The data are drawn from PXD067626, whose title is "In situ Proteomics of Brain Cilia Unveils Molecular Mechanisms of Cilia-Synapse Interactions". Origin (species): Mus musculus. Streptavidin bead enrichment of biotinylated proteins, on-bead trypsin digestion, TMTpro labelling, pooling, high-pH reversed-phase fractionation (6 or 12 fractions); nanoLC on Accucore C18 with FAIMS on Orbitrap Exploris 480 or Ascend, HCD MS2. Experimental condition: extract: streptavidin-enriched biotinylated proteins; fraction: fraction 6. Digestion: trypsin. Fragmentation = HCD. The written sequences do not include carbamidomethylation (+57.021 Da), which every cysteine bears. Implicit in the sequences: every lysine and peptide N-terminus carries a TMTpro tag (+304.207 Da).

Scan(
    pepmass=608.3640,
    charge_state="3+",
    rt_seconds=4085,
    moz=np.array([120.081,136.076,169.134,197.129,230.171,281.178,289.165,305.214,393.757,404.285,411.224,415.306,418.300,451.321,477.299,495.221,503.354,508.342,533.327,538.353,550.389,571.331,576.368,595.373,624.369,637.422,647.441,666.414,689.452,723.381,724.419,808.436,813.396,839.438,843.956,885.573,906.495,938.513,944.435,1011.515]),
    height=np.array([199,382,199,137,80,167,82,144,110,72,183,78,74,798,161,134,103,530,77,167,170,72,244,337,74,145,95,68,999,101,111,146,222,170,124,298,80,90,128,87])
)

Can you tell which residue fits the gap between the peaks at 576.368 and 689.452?
Gap 113.084: leucine or isoleucine (L/I), residue mass 113.084.

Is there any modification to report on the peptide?
No, nothing to report.

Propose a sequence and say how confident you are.
ISALPVVDESGK
Chance of being right: 0.99

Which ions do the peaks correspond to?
{"689.452": "b4", "451.321": "y1", "508.342": "y2", "595.373": "y3", "885.573": "b6", "576.368": "b3", "169.134": "internal PV-CO", "411.224": "y5-H2O 2+", "839.438": "y5", "305.214": "cleaved tag", "197.129": "internal PV", "724.419": "y4", "938.513": "y6", "624.369": "y9 2+", "418.300": "b1"}